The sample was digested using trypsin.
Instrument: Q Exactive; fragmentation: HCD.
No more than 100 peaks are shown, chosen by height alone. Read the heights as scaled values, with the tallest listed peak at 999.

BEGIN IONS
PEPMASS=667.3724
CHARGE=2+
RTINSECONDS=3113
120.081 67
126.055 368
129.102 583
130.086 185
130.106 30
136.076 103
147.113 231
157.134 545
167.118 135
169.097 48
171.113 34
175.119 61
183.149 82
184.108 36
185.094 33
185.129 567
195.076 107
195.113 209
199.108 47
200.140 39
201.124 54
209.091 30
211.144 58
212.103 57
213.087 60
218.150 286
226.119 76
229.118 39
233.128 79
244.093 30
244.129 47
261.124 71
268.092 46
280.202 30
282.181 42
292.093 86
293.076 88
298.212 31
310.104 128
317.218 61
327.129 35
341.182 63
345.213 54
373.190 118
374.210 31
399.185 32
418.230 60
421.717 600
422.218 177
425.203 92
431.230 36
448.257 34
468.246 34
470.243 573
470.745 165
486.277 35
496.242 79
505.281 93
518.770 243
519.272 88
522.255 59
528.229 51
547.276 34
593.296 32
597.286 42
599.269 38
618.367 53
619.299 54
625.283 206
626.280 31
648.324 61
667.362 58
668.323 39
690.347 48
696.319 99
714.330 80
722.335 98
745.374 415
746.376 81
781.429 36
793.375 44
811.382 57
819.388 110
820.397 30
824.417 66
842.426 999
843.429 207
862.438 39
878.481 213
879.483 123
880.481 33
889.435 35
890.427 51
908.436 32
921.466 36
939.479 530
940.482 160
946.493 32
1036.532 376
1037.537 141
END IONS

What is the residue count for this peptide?
It contains 13 residues.

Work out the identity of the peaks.
147.11 (y1 +K); 218.15 (y2 +A); 418.23 (y4 +AE); 547.28 (y5 +E); 648.32 (y6 +T); 745.37 (y7 +P); 373.19 (y7++); 842.43 (y8 +P); 421.72 (y8++); 939.48 (y9 +P); 470.24 (y9++); 1036.53 (y10 +P); 518.77 (y10++); 185.13 (b2 +AI); 298.21 (b3 +I); 129.10 (y1-H2O); 130.09 (y1-NH3); 200.14 (y2-H2O); 201.12 (y2-NH3); 824.42 (y8-H2O); 921.47 (y9-H2O); 167.12 (b2-H2O); 280.20 (b3-H2O); 157.13 (a2); 171.11 (internal PT-CO); 183.15 (internal IP-CO); 195.11 (internal PP); 199.11 (internal PT); 211.14 (internal IP); 399.19 (internal PTEA); 425.20 (internal PPTE); 496.24 (internal PPTEA); 522.26 (internal PPPTE); 528.23 (internal PTEAE); 593.30 (internal PPPTEA); 599.27 (internal PTEAEA); 625.28 (internal PPTEAE); 130.11 (y1-H2O iso1); 422.22 (y8++ iso1); 470.75 (y9++ iso1); 519.27 (y10++ iso1); 746.38 (y7 iso1); 843.43 (y8 iso1); 940.48 (y9 iso1); 1037.54 (y10 iso1)

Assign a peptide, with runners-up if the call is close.
AIIPPPPTEAEAK
Conf.: high

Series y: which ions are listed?
y1, y2, y4, y5, y6, y7, y8, y9 and y10.

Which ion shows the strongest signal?
At m/z 842.426: y8, corresponding to the last 8 residues (PPTEAEAK), charge 1+.

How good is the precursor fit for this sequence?
Calc. m/z 667.3717, error +1.0 ppm.

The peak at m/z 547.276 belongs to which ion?
m/z 547.276 represents y5, namely the last 5 residues (EAEAK), charge 1+.